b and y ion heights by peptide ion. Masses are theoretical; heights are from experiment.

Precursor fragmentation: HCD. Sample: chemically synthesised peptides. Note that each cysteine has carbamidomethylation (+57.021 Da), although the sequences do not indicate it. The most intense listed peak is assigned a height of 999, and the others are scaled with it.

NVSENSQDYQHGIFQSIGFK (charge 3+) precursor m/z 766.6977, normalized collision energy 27
147.113: 23 <y1>;
214.119: 264 <b2>;
294.181: 11 <y2>;
301.151: 34 <b3>;
351.203: 69 <y3>;
464.287: 11 <y4>;
551.319: 34 <y5>;
567.309: 11 <y10^2+>;
679.377: 23 <y6>;
712.870: 34 <y12^2+>;
770.383: 46 <y13^2+>;
826.446: 69 <y7>;
834.412: 34 <y14^2+>;
877.928: 92 <y15^2+>;
934.950: 195 <y16^2+>;
996.551: 69 <y9>;
999.471: 138 <y17^2+>;
1042.987: 999 <y18^2+>;
1133.610: 57 <y10>;
1261.669: 11 <y11>;
1424.732: 23 <y12>

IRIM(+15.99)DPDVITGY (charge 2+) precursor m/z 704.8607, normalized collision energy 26
182.081: 420 <y1>;
239.103: 370 <y2>;
270.192: 20 <b2>;
340.150: 659 <y3>;
429.213: 70 <b7^2+>;
453.234: 120 <y4>;
478.747: 330 <b8^2+>;
530.312: 40 <b4>;
535.289: 160 <b9^2+>;
585.813: 470 <b10^2+>;
614.324: 70 <b11^2+>;
645.339: 200 <b5>;
764.383: 30 <y7>;
857.419: 290 <b7>;
956.487: 959 <b8>;
1069.571: 999 <b9>;
1170.619: 170 <b10>;
1227.640: 90 <b11>

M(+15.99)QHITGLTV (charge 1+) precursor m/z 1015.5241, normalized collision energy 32
276.101: 110 <b2>;
413.160: 999 <b3>;
526.244: 500 <b4>;
627.292: 300 <b5>;
684.313: 290 <b6>;
740.430: 280 <y7>;
797.397: 330 <b7>;
898.445: 120 <b8>

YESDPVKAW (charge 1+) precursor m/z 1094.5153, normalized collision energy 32
293.113: 450 <b2>;
404.229: 999 <y3>;
495.172: 569 <b4>;
592.225: 330 <b5>;
600.350: 829 <y5>;
691.293: 480 <b6>;
802.409: 120 <y7>;
819.388: 200 <b7>;
890.425: 749 <b8>

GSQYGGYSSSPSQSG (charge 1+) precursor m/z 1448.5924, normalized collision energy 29
273.119: 90 <b3>;
291.130: 90 <y3>;
378.162: 40 <y4>;
436.183: 40 <b4>;
475.215: 999 <y5>;
550.226: 50 <b6>;
562.247: 360 <y6>;
649.279: 70 <y7>;
713.289: 180 <b7>;
736.311: 170 <y8>;
800.321: 170 <b8>;
887.353: 60 <b9>;
899.374: 100 <y9>;
956.396: 330 <y10>;
974.385: 240 <b10>;
1013.417: 160 <y11>;
1158.470: 60 <b12>;
1176.480: 110 <y12>;
1286.528: 80 <b13>;
1373.560: 40 <b14>

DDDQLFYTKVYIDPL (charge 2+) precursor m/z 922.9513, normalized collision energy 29
132.102: 20 <y1>;
229.155: 999 <y2>;
231.061: 50 <b2>;
344.182: 270 <y3>;
346.088: 80 <b3>;
474.147: 150 <b4>;
587.231: 130 <b5>;
620.329: 20 <y5>;
734.299: 80 <b6>;
847.492: 40 <y7>;
897.362: 60 <b7>;
948.540: 50 <y8>;
998.410: 40 <b8>;
1111.603: 90 <y9>;
1126.505: 20 <b9>;
1225.573: 170 <b10>;
1258.672: 80 <y10>;
1388.637: 100 <b11>;
1501.721: 70 <b12>;
1616.748: 220 <b13>

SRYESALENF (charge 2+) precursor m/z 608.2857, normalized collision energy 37
166.086: 390 <y1>;
244.140: 80 <b2>;
280.129: 120 <y2>;
407.204: 20 <b3>;
536.246: 170 <b4>;
623.278: 180 <b5>;
694.315: 999 <b6>;
807.400: 569 <b7>;
936.442: 529 <b8>;
1050.485: 110 <b9>

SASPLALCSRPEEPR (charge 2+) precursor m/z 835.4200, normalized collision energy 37
159.076: 111 <b2>;
175.119: 197 <y1>;
246.108: 49 <b3>;
272.172: 999 <y2>;
343.161: 37 <b4>;
401.214: 74 <y3>;
456.245: 49 <b5>;
527.282: 49 <b6>;
572.282: 12 <y9^2+>;
607.801: 25 <y10^2+>;
627.310: 160 <y5>;
640.366: 12 <b7>;
712.869: 74 <y12^2+>;
756.385: 62 <y13^2+>;
783.411: 12 <y6>;
791.904: 12 <y14^2+>;
1043.530: 49 <b10>;
1143.557: 25 <y9>;
1214.595: 25 <y10>;
1269.626: 148 <b12>;
1398.668: 247 <b13>;
1495.721: 12 <b14>

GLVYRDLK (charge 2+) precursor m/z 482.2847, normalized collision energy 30
147.113: 500 <y1>;
171.113: 330 <b2>;
260.197: 999 <y2>;
270.181: 90 <b3>;
347.698: 30 <y5^2+>;
375.224: 20 <y3>;
397.232: 250 <y6^2+>;
453.774: 60 <y7^2+>;
531.325: 70 <y4>;
589.346: 40 <b5>;
694.388: 519 <y5>;
704.373: 999 <b6>;
793.457: 490 <y6>;
817.457: 110 <b7>

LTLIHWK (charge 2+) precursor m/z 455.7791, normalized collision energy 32
147.113: 90 <y1>;
215.139: 509 <b2>;
292.171: 30 <y4^2+>;
328.223: 40 <b3>;
333.192: 649 <y2>;
348.713: 120 <y5^2+>;
399.237: 130 <y6^2+>;
441.307: 10 <b4>;
470.251: 999 <y3>;
578.366: 20 <b5>;
583.335: 559 <y4>;
696.419: 869 <y5>;
764.445: 10 <b6>;
797.467: 819 <y6>

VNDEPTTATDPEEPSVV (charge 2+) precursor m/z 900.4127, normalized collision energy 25
214.119: 40 <b2>;
217.155: 110 <y2>;
304.187: 20 <y3>;
329.146: 70 <b3>;
401.239: 999 <y4>;
458.188: 200 <b4>;
530.282: 60 <y5>;
656.289: 80 <b6>;
756.377: 430 <y7>;
757.336: 160 <b7>;
828.373: 170 <b8>;
871.404: 120 <y8>;
929.421: 110 <b9>;
972.452: 80 <y9>;
1043.489: 70 <y10>;
1044.448: 350 <b10>;
1270.543: 70 <b12>;
1342.637: 70 <y13>;
1399.586: 290 <b13>;
1583.671: 20 <b15>

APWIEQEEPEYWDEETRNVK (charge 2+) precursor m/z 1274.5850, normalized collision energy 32
169.097: 230 <b2>;
355.176: 999 <b3>;
468.261: 340 <b4>;
597.303: 410 <b5>;
617.373: 250 <y5>;
725.362: 200 <b6>;
746.416: 210 <y6>;
783.365: 150 <y12^2+>;
854.404: 330 <b7>;
875.458: 450 <y7>;
912.408: 80 <y14^2+>;
983.447: 460 <b8>;
990.485: 310 <y8>;
1040.958: 70 <y16^2+>;
1097.500: 70 <y17^2+>;
1176.564: 260 <y9>;
1190.540: 130 <y18^2+>;
1239.066: 50 <y19^2+>;
1339.628: 140 <y10>;
1565.723: 569 <y12>;
1823.808: 50 <y14>